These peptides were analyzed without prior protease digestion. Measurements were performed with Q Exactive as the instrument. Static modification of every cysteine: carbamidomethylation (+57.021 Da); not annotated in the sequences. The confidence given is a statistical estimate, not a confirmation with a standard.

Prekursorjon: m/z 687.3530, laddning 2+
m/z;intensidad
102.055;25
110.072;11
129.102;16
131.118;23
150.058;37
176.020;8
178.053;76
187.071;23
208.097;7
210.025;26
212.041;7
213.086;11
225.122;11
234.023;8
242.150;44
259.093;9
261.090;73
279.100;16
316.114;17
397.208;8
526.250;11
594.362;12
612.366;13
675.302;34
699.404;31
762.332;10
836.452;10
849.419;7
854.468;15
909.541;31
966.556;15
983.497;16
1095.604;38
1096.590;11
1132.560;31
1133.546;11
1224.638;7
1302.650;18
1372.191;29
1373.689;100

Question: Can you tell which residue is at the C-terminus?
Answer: Methionine, symbol M.

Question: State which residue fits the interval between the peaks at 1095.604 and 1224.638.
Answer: Observed difference: 129.034. Matching residue: glutamate (E). Residue mass: 129.043.

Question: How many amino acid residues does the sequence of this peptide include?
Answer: 12 amino acid residues.

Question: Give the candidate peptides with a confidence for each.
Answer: LQEKLSPLGEEM, probability 99%

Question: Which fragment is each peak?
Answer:
102.055  immonium E
150.058  y1
187.071  int(GE)
225.122  b2-17
242.150  b2
259.093  int(EE)
261.090  y2-18
279.100  y2
316.114  int(GEE)
397.208  int(PLGE)
526.250  int(PLGEE)
594.362  b5-18
612.366  b5
675.302  y6
699.404  b6
762.332  y7
909.541  b8
966.556  b9
1095.604  b10
1132.560  y10
1224.638  b11
1373.689  parent